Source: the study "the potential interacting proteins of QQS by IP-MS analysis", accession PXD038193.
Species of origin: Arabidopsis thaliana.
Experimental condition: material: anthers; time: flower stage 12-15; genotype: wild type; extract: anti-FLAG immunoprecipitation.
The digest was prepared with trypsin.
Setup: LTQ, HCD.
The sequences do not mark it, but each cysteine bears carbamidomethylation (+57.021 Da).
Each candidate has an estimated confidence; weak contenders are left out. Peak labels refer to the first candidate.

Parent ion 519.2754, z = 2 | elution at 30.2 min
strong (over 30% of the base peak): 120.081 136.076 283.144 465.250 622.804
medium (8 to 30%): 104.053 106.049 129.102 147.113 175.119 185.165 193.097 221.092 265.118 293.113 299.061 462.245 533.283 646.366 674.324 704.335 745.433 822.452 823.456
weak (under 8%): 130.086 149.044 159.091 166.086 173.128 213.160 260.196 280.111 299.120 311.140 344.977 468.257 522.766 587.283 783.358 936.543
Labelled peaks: 533.283 = y4, 646.366 = y5, 745.433 = y6, 293.113 = b2, 265.118 = a2, 120.081 = Imm-F, 136.076 = Imm-Y
Peptide candidates:
1) YEVIFRPN, 0.55
Observed mass: 1036.536 Da